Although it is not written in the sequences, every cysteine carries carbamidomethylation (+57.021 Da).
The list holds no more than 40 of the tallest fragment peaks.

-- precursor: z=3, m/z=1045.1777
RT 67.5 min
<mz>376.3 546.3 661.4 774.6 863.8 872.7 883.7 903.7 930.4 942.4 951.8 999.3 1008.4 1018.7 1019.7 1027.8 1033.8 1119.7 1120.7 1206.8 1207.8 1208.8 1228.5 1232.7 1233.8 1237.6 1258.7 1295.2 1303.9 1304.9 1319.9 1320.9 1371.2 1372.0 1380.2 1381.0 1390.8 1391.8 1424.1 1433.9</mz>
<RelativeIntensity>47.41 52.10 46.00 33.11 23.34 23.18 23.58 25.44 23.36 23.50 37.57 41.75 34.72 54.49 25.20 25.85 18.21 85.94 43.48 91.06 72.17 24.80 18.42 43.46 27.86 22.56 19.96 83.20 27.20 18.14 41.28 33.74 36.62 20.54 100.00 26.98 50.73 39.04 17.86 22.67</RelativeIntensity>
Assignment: GTQDKATDLQSIQDEISALTDEIDGISNR
Match confidence: 0.90
Alternatives: nothing close
PTMs: none
Calculated monoisotopic mass: 3132.5059 Da
Precursor error: +1.7 ppm
Cleavages seen: 12 of 28
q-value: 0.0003
Protein's organism: Bacillus subtilis
Peptide ends: one end was not made by the enzyme
Residues the ladder does not order: G1-L9, Q10-I12, Q13-I16, G25-I26, S27-R29
Ions assigned:
y3+	376.3
y5+	546.3
y6+	661.4
y7+	774.6
b16-H2O++	863.8
b16++	872.7
y8+	903.7
b9+	930.4
b18++	951.8
b19-H2O++	999.3
b19++	1008.4
y9+	1018.7
y9+ isotope	1019.7
y10+	1119.7
y10+ isotope	1120.7
b23-H2O++	1228.5
y11+	1232.7
y11+ isotope	1233.8
b12+	1258.7
y12+	1303.9
y12+ isotope	1304.9
b26++	1380.2
y13+	1390.8
y13+ isotope	1391.8

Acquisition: The sample material stems from Bacillus subtilis subsp. subtilis str. 168. The sample: strain: 168 trp+; material: cells (intracellular proteins); extract: Arg-C digest; method: LTQ Orbitrap Elite, CID. The method of fragmentation was CID. Low-resolution MS/MS; allow 0.5 m/z on fragment masses.